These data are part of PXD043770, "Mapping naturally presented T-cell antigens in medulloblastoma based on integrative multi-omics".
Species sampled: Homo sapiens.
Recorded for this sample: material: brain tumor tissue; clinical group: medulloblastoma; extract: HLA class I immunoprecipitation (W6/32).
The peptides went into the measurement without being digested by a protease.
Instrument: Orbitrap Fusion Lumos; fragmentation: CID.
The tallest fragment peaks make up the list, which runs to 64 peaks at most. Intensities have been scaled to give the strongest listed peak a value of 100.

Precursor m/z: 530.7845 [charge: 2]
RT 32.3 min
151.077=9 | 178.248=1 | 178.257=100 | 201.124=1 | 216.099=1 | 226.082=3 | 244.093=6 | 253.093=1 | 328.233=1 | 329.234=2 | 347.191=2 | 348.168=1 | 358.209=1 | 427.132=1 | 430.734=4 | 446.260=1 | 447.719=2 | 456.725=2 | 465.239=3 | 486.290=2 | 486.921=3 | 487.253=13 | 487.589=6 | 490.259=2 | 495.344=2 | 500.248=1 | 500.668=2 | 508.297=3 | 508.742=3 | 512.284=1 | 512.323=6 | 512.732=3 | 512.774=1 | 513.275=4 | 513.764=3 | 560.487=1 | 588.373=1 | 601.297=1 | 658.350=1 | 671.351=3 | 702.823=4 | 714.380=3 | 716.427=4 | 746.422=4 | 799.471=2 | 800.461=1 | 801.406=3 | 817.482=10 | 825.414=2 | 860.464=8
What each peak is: [(347.191, "y3 +SQL"), (588.373, "y5 +KI"), (716.427, "y6 +Q"), (817.482, "y7 +T"), (244.093, "b2 +NE"), (601.297, "b5 +TQK"), (714.380, "b6 +I"), (801.406, "b7 +S"), (465.239, "b8++ +Q"), (799.471, "y7-H2O"), (800.461, "y7-NH3"), (226.082, "b2-H2O"), (456.725, "b8-NH3++"), (216.099, "a2")]
First choice: NETQKISQL
Reliability: near certain, 98%
Close rivals: none in contention
Modifications: none; Elemental formula: C44H77N13O17; Theoretical neutral mass: 1059.5560 Da; Protein match: Protein PML (PML, P29590); Organism: Homo sapiens; Measured neutral mass: 1059.554 Da; Order not fixed by the main ion series: N1-E2